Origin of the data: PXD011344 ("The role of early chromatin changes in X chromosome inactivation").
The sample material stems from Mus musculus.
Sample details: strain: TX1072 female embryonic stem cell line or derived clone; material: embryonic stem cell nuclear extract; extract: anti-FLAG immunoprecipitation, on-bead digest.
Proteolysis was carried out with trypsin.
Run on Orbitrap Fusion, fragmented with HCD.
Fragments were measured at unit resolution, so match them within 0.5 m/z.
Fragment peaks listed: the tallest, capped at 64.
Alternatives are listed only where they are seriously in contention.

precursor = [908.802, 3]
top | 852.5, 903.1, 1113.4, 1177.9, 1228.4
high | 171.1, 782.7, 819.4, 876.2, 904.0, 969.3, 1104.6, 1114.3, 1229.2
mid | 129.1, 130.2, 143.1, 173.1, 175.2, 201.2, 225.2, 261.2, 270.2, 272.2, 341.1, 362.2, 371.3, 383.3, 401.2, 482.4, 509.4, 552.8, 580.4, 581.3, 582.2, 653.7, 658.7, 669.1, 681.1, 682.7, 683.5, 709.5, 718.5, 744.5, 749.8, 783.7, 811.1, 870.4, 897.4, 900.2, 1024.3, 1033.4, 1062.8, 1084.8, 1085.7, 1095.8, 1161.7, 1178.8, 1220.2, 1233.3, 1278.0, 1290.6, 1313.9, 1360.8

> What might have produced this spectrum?
VAVTEGCQPSRVHAQGPGLKEAFTNK
Probability correct: 0.99
Alternatives: none found

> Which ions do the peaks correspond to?
129.1: y1-H2O; 143.1: a2; 171.1: b2; 261.2: y2; 270.2: b3; 362.2: y3; 371.3: b4; 482.4: b5-H2O; 509.4: y4; 552.8: y10++; 580.4: y5; 681.1: y13++; 682.7: b13++; 709.5: b14-H2O++ or y6; 718.5: b14++; 749.8: y14++; 782.7: b15++ or b23-H2O+++; 811.1: b16++; 819.4: y23+++ or y7-H2O; 852.5: y24+++; 876.2: y25+++; 903.1: prec-H2O+++; 969.3: y18++; 1033.4: y19++; 1084.8: y20++; 1104.6: y10; 1113.4: y21++; 1161.7: y11; 1177.9: y22++; 1228.4: y23++; 1278.0: y24++; 1360.8: y13

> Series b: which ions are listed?
b2, b3, b4, b13, b14 and b16.

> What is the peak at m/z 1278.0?
Ion: y24++. m/z: 1278.0. Corresponds to the last 24 residues (VTEGCQPSRVHAQGPGLKEAFTNK), charge 2+.

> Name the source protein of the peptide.
Filamin-B (Flnb, Q80X90), residues 1320 to 1345.

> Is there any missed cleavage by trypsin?
The number of missed sites is 2: after R11 and K20.